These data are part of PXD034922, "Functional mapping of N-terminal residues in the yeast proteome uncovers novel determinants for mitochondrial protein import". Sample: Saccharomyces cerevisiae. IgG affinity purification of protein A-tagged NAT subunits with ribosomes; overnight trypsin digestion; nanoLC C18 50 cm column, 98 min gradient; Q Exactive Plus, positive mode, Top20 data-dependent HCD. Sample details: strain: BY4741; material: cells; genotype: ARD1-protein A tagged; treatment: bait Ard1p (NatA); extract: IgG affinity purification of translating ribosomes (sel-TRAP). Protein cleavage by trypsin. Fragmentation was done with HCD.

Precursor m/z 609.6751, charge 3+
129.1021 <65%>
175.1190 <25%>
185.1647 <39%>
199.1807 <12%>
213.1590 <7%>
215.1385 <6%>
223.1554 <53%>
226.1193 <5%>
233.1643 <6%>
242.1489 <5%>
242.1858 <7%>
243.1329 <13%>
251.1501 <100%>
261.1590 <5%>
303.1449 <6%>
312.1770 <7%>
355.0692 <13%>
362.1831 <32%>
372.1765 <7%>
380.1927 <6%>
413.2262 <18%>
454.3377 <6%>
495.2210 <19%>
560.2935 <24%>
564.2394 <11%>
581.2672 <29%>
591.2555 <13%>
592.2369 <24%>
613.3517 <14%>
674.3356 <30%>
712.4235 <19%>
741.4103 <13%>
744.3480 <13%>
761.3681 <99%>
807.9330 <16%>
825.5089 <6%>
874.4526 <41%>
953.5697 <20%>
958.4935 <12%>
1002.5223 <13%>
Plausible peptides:
#1 VLKLEELQISNFTHR (near certain, 99%)
PTMs: none; Elemental formula: C82H135N23O24; Intensity explained: 47%; Source protein: N-terminal acetyltransferase A complex catalytic subunit ARD1 (ARD1, P07347); Protein positions: 193-207; Taxon: Saccharomyces cerevisiae
Peaks accounted for: y1 175.12; a2 185.16; b2 213.16; LE-CO internal 215.14; LQ internal 242.15; LK internal 242.19; LE internal 243.13; y2 312.18; LEE internal 372.18; y3 413.23; b4 454.34; y4 560.29; y5 674.34; b6 712.42; y6-NH3 744.35; y6 761.37; y13++ 807.93; b7 825.51; y7 874.45; b8 953.57